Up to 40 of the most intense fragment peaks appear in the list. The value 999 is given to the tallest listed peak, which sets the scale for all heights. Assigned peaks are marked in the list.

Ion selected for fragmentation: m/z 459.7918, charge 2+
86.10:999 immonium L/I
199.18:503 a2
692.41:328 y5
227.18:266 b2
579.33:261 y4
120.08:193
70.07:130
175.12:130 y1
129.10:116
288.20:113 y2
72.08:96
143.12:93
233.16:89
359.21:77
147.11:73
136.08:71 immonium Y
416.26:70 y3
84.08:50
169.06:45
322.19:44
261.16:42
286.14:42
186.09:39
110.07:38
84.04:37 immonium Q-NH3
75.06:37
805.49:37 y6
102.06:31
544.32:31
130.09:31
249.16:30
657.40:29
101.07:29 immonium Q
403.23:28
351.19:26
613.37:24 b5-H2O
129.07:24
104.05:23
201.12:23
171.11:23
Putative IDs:
#1 LLIYQLR [98%]
PTMs: none
Molecular formula: C44H75N11O10
Mass error: -0.9 ppm
Cleavages seen: 6 of 6
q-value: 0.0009

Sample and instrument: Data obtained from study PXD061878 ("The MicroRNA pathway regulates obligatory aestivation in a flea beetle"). Origin (species): Psylliodes chrysocephalus. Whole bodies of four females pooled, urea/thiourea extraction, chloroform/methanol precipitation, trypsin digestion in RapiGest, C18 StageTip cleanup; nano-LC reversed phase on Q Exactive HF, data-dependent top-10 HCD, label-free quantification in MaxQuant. Conditions of this sample: material: whole body, adult females (pool of 4). Enzyme: trypsin. Fragmentation was done with HCD.